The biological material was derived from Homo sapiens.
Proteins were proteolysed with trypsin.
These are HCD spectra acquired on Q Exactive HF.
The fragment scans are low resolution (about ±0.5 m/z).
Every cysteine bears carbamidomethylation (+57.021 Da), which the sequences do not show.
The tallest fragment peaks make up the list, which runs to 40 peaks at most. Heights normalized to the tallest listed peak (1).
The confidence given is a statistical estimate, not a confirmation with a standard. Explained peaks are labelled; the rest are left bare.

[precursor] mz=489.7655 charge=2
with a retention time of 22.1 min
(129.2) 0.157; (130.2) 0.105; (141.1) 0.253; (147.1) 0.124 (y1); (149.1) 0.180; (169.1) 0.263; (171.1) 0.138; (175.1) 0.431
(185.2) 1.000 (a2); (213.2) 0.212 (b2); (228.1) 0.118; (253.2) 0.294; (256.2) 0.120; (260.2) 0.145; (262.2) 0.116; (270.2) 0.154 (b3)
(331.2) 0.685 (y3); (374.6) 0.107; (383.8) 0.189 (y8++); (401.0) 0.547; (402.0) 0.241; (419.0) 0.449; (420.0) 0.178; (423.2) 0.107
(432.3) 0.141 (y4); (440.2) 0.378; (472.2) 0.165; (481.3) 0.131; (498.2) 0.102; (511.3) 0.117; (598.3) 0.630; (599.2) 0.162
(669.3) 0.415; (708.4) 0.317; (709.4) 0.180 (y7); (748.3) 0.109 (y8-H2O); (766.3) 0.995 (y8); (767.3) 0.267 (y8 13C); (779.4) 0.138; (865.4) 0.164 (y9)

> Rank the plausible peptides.
IVGGGYTPSK
Assignment confidence: 99%